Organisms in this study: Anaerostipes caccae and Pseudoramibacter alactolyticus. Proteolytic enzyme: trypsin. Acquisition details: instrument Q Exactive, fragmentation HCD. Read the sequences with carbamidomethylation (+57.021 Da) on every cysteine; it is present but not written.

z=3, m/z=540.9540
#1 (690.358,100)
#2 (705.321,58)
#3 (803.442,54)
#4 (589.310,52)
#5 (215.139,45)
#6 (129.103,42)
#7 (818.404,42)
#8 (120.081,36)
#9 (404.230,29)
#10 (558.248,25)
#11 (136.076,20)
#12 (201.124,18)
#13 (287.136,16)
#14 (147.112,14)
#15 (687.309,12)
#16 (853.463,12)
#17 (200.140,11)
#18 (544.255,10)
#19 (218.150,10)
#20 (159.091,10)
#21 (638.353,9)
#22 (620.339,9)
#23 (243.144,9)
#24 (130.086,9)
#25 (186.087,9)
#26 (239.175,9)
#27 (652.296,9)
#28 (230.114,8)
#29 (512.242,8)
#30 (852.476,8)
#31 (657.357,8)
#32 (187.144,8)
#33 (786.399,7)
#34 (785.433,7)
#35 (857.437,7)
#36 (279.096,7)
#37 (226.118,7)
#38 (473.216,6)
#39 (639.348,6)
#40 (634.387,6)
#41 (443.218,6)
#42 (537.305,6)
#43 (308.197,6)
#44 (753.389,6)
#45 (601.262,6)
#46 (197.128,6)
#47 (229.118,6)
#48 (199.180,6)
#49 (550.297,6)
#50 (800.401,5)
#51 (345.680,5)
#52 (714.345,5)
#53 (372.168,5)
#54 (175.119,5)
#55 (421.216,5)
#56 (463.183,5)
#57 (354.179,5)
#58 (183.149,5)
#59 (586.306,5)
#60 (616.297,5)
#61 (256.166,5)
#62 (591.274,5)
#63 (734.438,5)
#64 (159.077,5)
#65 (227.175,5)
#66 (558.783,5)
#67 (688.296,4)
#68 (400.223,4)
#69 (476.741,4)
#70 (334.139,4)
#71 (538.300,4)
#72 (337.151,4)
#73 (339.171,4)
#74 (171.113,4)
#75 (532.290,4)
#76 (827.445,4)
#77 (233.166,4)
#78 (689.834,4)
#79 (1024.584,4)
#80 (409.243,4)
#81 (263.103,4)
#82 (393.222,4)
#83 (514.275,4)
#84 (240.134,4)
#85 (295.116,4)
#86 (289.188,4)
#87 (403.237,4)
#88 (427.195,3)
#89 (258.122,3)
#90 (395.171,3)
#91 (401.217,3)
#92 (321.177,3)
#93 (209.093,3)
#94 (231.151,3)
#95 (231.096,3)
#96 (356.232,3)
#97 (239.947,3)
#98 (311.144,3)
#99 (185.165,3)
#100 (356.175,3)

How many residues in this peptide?
Residue count: 14.

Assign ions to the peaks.
y1+	147.112
y2+	218.150
y3+	404.230
y4+	532.290
y5+	589.310
y6+	690.358
y6++	345.680
y7+	803.442
b2+	243.144
b5+	558.248
b6+	705.321
b7+	818.404
y1-H2O+	129.103
y1-NH3+	130.086
y2-H2O+	200.140
y2-NH3+	201.124
y4-H2O+	514.275
y7-H2O+	785.433
y7-H2O++	393.222
b2-NH3+	226.118
b3-H2O+	354.179
b6-H2O+	687.309
b6-NH3+	688.296
b7-H2O+	800.401
internal-TG	159.077
internal-GQ	186.087
internal-IT-CO	187.144
internal-IT-H2O	197.128
internal-II-CO	199.180
internal-IT	215.139
internal-II	227.175
internal-WA	258.122
internal-DF	263.103
internal-TGQ	287.136
internal-ADF	334.139
internal-GQW	372.168
internal-EADF	463.183
internal-TGQW	473.216
immonium F	120.081
immonium W	159.091

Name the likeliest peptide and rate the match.
NKEADFIITGQWAK (99%)

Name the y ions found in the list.
y1, y2, y3, y4, y5, y6 and y7.

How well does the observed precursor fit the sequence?
Theory gives m/z 540.9509; the error is then +5.8 ppm.

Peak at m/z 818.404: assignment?
That's b7+ at m/z 818.404, in other words the first 7 residues (NKEADFI), charge 1+.

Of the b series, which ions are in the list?
b2, b5, b6 and b7.